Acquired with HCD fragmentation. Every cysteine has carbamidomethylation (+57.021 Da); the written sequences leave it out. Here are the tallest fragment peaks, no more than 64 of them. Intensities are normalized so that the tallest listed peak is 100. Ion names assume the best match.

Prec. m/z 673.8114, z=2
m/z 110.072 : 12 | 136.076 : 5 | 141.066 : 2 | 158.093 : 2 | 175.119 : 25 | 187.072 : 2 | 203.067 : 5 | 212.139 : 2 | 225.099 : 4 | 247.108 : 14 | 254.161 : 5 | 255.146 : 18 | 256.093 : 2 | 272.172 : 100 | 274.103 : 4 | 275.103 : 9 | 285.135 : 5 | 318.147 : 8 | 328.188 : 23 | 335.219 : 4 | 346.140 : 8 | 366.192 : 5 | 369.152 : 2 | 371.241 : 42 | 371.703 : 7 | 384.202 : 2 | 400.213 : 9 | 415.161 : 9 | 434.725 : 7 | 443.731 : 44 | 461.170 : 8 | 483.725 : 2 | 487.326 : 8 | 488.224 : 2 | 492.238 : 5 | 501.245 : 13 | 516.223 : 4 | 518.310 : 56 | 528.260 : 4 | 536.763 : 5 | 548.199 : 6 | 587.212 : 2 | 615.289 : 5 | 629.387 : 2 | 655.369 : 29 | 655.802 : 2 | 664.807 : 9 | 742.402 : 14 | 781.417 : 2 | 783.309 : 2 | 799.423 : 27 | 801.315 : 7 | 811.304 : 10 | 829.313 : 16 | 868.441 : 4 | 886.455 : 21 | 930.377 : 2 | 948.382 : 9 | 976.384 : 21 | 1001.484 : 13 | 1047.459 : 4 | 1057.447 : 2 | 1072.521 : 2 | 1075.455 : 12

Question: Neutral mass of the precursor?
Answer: 1345.608 Da, which is the difference m/z − 1.00728 multiplied by 2.

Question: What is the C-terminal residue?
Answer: That is arginine (R).

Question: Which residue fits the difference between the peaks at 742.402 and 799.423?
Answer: The spacing comes out at 57.021. That corresponds to glycine (G), residue mass 57.021.

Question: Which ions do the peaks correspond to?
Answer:
175.119 y1 +R
272.172 y2 +P
371.241 y3 +V
518.310 y4 +F
655.369 y5 +H
742.402 y6 +S
371.703 y6^2
799.423 y7 +G
400.213 y7^2
886.455 y8 +S
443.731 y8^2
1001.484 y9 +D
501.245 y9^2
1072.521 y10 +A
536.763 y10^2
275.103 b2 +[Gln->pyro-Glu]-QY
346.140 b3 +A
461.170 b4 +D
548.199 b5 +S
829.313 b8 +GSH
415.161 b8^2
976.384 b9 +F
1075.455 b10 +V
158.093 y1-17
254.161 y2-18
255.146 y2-17
781.417 y7-18
868.441 y8-18
434.725 y8-18^2
492.238 y9-18^2
587.212 b6-18
811.304 b8-18
1057.447 b10-18
247.108 a2
318.147 a3
801.315 a8
948.382 a9
1047.459 a10
664.807 precursor-18^2
187.072 int(AD)
203.067 int(DS)
225.099 int(SH)
256.093 int(ADS-18)
274.103 int(ADS)
285.135 int(HF)
369.152 int(SGSH)
384.202 int(HFV)
110.072 Imm-H
136.076 Imm-Y

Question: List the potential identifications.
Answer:
1. [Gln->pyro-Glu]-QYADSGSHFVPR, probability 99%

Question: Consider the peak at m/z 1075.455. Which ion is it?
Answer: That's b10 at m/z 1075.455, in other words the first 10 residues (QYADSGSHFV), charge 1+.

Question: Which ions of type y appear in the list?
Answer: y1, y2, y3, y4, y5, y6, y7, y8, y9 and y10.

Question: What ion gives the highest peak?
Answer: m/z 272.172 corresponds to y2, i.e. the last 2 residues (PR), charge 1+.